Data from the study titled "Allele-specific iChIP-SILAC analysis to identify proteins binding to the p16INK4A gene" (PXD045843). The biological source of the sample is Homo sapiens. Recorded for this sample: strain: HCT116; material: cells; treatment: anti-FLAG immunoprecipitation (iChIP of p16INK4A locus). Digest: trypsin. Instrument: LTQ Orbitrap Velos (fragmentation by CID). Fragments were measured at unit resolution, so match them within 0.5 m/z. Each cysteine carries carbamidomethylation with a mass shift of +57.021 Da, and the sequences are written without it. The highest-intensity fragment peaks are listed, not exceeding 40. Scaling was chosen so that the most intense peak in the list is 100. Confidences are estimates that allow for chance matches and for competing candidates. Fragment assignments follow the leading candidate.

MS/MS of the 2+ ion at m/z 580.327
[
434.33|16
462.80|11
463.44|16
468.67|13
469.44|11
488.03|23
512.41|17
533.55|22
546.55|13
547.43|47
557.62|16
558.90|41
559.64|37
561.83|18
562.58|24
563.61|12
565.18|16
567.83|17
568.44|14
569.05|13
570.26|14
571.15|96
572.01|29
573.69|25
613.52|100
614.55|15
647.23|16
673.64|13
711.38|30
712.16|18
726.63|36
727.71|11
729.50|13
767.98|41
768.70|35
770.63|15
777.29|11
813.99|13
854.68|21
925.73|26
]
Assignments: y5 = 613.52; y6 = 726.63; y7 = 854.68; y8 = 925.73; y8++ = 463.44; b4 = 434.33; b5 = 547.43; p-H2O++ = 571.15; y5 M+1 = 614.55; y6 M+1 = 727.71
Suggested sequence: YAAQLPALFR(+10)
Posterior probability: 40%